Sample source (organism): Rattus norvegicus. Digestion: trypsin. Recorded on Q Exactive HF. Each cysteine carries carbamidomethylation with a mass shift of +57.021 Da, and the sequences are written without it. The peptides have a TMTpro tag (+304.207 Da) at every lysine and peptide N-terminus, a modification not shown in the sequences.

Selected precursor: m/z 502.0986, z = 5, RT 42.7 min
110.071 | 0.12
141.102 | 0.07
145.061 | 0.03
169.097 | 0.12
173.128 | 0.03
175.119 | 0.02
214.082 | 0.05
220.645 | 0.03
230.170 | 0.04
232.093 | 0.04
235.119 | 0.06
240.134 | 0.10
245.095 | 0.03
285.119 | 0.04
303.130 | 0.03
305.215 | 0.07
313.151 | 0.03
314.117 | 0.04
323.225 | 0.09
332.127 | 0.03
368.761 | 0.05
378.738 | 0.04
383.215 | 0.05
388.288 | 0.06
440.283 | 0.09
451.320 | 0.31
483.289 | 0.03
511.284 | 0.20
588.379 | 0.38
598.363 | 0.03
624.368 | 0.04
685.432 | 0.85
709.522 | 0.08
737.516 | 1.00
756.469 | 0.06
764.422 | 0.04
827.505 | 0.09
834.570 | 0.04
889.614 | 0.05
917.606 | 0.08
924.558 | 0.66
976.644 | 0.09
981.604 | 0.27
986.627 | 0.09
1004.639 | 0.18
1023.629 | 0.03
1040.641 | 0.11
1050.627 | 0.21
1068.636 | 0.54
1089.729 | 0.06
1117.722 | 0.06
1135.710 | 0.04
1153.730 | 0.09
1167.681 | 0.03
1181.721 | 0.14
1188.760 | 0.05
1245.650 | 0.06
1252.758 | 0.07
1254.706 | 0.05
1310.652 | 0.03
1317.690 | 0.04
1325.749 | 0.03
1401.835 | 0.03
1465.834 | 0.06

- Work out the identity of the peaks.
  110.071 (imm(H)); 141.102 (int. PA-CO); 145.061 (int. SG); 169.097 (int. PA); 214.082 (int. SGS-H2O); 232.093 (int. SGS); 235.119 (int. PH); 240.134 (int. PAA); 245.095 (int. PM(+15.99)); 303.130 (int. ASGS); 305.215 (intact tag); 314.117 (int. PM(+15.99)S-H2O); 332.127 (int. PM(+15.99)S); 378.738 (y4²⁺); 451.320 (y1); 588.379 (y2); 685.432 (y3); 709.522 (a1); 737.516 (b1); 756.469 (y4); 827.505 (y5); 834.570 (b2); 917.606 (b3-CH4SO); 924.558 (y6); 981.604 (b3); 1004.639 (b4-CH4SO); 1023.629 (y7); 1040.641 (a4); 1050.627 (b4-H2O); 1068.636 (b4); 1117.722 (b5-CH4SO); 1153.730 (a5); 1167.681 (y9); 1181.721 (b5); 1188.760 (b6-CH4SO); 1252.758 (b6); 1254.706 (y10); 1325.749 (y11); 1465.834 (b9-H2O)

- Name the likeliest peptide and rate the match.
  KPM(+15.99)SLASGSVPAAPHK
Est. probability: 0.99
Other contenders: none

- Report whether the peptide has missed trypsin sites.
  Zero missed sites.

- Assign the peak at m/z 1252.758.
  Assignment for m/z 1252.758: b6, i.e. the first 6 residues (KPMSLA), charge 1+.

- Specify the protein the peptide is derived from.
  Microtubule-associated protein 4 (Map4, Q5M7W5), residues 711 to 726.

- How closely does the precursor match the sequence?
  Error in ppm: +0.3 (calculated m/z 502.0985).